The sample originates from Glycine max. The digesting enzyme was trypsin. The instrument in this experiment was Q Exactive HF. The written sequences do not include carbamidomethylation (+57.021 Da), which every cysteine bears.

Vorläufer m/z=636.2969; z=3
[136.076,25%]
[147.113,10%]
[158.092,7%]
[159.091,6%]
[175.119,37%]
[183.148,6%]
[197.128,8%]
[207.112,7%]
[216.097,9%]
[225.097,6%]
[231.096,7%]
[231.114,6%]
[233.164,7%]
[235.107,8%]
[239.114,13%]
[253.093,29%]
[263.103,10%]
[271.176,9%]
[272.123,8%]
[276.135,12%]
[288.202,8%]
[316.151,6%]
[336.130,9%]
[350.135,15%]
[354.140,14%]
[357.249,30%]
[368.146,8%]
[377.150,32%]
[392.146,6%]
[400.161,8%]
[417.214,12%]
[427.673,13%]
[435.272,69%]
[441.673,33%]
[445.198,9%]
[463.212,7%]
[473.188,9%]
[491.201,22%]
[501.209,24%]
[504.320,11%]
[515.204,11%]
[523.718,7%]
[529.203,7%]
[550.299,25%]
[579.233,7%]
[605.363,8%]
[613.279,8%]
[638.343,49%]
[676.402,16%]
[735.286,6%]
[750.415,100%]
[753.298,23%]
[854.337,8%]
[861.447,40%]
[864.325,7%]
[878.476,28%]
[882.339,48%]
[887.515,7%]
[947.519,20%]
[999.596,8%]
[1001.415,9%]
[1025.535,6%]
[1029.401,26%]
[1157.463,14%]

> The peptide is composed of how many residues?
15 residues in total.

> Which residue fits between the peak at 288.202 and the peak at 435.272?
The two peaks differ by 147.070; this matches phenylalanine (F), residue mass 147.068.

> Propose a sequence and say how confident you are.
1. DHTHFDEFQISDFLR (confidence 99%)

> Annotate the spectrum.
158.092	y1-NH3
175.119	y1
225.097	a2
235.107	int(FD-CO)
239.114	int(HT)
253.093	b2
263.103	int(FD)
271.176	y2-NH3
276.135	int(FQ)
288.202	y2
316.151	int(ISD)
336.130	b3-H2O
350.135	int(SDF)
354.140	b3
368.146	b6-H2O(2+)
377.150	b6(2+)
392.146	int(FDE)
400.161	int(HFD)
435.272	y3
441.673	b7(2+)
473.188	b4-H2O
491.201	b4
501.209	int(THFD)
515.204	b8(2+)
529.203	int(HFDE)
550.299	y4
579.233	b9(2+)
735.286	b6-H2O
750.415	y6
753.298	b6
854.337	a7
861.447	y7-NH3
864.325	b7-H2O
878.476	y7
882.339	b7
1001.415	a8
1025.535	y8
1029.401	b8
1157.463	b9